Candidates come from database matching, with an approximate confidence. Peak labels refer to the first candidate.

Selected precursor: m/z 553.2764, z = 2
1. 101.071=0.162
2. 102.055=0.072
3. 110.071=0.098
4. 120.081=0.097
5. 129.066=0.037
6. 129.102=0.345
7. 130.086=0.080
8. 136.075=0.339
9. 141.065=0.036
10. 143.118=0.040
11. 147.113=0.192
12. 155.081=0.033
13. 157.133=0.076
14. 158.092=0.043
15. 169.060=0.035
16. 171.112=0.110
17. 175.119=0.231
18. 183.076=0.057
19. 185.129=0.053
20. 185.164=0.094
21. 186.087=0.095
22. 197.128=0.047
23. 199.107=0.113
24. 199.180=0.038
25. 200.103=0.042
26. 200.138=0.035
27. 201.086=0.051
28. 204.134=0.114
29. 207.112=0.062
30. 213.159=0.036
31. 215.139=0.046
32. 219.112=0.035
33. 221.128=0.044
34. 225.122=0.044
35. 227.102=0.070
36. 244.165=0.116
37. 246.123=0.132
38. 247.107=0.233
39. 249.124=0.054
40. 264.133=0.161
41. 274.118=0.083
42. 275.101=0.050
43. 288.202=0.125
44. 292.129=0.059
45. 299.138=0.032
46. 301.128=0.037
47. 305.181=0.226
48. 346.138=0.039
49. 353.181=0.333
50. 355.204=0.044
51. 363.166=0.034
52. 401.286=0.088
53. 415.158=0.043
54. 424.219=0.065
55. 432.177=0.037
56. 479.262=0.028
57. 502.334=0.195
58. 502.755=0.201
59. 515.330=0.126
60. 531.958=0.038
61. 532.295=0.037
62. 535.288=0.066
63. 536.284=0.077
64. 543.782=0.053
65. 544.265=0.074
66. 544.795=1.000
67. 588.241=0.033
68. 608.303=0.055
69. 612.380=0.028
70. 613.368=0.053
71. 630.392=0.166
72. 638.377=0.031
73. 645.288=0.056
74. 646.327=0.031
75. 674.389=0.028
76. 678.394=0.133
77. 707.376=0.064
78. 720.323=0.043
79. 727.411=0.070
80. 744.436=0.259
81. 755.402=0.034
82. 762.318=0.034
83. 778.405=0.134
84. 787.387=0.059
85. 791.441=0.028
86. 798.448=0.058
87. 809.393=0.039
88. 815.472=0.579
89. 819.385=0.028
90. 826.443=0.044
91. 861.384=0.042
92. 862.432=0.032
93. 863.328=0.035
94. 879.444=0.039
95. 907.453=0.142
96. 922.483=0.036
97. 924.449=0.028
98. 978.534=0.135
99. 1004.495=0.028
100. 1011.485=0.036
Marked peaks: y1-H2O at 129.10, y9(2+) at 502.76, y1 at 147.11, y8 at 907.45, y7 at 778.41, b2 at 199.11, a2 at 171.11, Imm-F at 120.08, y1-NH3 at 130.09, precursor-H2O(2+) at 544.27, Imm-E at 102.06, y6 at 707.38, y5 at 608.30, y2-H2O at 200.14, y4 at 479.26, y9 at 1004.50
What it could be: {"TPEAVENFAK": 0.90}
Formula: C49H76N12O17; Precursor mass error: -6.2 ppm; Bonds covered: 7 of 9
Looks chimeric with: QYANQTLLR, 2+, precursor 553.80. Ions: y1 at 175.12, y2 at 288.20, b2 at 292.13, b3 at 363.17, y3 at 401.29, y4 at 502.33, y5 at 630.39, y6 at 744.44, y7 at 815.47, y8 at 978.53

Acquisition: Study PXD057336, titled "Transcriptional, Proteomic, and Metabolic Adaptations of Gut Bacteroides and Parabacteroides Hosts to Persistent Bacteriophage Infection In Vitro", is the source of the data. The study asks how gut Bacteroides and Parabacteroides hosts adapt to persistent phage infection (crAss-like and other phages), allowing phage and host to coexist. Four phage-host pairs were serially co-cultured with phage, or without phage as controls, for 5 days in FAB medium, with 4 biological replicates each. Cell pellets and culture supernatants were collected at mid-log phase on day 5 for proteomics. Digested with trypsin. The instrument was Orbitrap Exploris 480, and the fragmentation method was HCD.